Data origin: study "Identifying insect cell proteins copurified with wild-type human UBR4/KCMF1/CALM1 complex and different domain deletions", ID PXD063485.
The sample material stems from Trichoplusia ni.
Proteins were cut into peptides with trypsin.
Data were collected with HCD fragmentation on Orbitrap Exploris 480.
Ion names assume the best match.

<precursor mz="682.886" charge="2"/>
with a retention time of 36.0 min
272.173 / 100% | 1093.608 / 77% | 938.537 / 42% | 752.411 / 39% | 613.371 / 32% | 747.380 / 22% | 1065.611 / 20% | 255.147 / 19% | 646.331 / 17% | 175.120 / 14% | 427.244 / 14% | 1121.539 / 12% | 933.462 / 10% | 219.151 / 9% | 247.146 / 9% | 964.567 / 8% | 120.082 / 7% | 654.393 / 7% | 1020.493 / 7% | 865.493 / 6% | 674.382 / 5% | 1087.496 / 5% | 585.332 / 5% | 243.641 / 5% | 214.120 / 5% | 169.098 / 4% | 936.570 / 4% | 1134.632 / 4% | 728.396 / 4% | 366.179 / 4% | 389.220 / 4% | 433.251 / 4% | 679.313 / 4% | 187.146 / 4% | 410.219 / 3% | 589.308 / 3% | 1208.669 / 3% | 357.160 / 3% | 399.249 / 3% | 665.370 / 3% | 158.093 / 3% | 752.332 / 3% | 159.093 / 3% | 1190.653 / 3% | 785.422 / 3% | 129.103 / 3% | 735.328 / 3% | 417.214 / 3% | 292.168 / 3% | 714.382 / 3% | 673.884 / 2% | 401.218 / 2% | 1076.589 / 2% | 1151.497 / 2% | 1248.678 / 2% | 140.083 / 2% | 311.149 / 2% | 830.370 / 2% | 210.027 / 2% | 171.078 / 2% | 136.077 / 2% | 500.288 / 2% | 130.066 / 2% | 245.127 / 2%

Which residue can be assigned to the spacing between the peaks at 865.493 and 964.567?
The step is 99.074; valine (V) has residue mass 99.068 and matches it.

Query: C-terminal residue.
It is arginine (R).

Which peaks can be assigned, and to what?
175.120 y1, 272.173 y2, 401.218 y3, 500.288 y4, 613.371 y5, 728.396 y6, 938.537 y8, 214.120 b2, 427.244 b4, 752.411 b7, 865.493 b8, 433.251 b8 2+, 964.567 b9, 1093.608 b10, 1190.653 b11, 158.093 y1-NH3, 255.147 y2-NH3, 1134.632 y10-NH3, 1248.678 y11-NH3, 410.219 b4-NH3, 1076.589 b10-NH3, 399.249 a4, 936.570 a9, 1065.611 a10, 673.884 p-H2O 2+, 674.382 p-NH3 2+

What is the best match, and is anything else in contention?
VNGRPLDLVEPR
Reliability: 0.99

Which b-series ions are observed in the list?
b2, b4, b7, b8, b9, b10 and b11.

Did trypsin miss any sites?
It has none.

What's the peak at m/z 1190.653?
Peak at m/z 1190.653, assigned b11: the first 11 residues (VNGRPLDLVEP), charge 1+.